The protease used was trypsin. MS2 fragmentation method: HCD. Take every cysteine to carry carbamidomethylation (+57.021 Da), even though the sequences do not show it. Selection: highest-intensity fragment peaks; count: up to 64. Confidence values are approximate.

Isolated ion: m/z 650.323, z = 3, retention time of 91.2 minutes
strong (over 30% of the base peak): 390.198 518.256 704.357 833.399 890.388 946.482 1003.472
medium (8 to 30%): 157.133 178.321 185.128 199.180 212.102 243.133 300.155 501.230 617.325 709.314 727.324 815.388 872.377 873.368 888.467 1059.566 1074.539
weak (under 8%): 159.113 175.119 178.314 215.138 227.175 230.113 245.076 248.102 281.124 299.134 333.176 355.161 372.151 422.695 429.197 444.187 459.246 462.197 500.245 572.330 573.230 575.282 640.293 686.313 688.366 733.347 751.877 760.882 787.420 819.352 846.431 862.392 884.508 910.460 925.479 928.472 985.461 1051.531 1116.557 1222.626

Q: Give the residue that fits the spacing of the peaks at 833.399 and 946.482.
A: The gap is 113.083, which matches leucine or isoleucine (L/I), residue mass 113.084.

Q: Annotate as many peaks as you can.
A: 157.13 [a2]; 185.13 [b2]; 199.18 [int LL-CO]; 212.10 [int PN]; 215.14 [int LE-CO]; 227.18 [int LL]; 243.13 [int LE]; 245.08 [int DE]; 281.12 [int PNS-H2O]; 299.13 [int PNS]; 300.16 [b3]; 333.18 [y3]; 372.15 [int QGGE]; 390.20 [y4]; 429.20 [b4]; 462.20 [int PNSY]; 500.25 [y5-H2O]; 501.23 [y5-NH3]; 518.26 [y5]; 575.28 [int PNSYL]; 617.33 [y6]; 640.29 [b6]; 688.37 [int PNSYLL]; 704.36 [y7]; 709.31 [b7-H2O]; 727.32 [b7]; 751.88 [y14-H2O(2+)]; 760.88 [y14(2+)]; 815.39 [y8-H2O]; 833.40 [y8]; 862.39 [a8]; 872.38 [b8-H2O]; 873.37 [b8-NH3]; 890.39 [b8]; 928.47 [y9-H2O]; 946.48 [y9]; 985.46 [b9-H2O]; 1003.47 [b9]; 1059.57 [y10]; 1116.56 [b10]; 1222.63 [y11]

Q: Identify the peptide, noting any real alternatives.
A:
1) LADEPNSYLLESVQGGEK (0.99)

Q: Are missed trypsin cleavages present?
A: No, none.

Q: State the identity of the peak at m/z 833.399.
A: The annotation at m/z 833.399 is y8, which stands for the last 8 residues (ESVQGGEK), charge 1+.

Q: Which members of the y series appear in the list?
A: y3, y4, y5, y6, y7, y8, y9, y10, y11 and y14.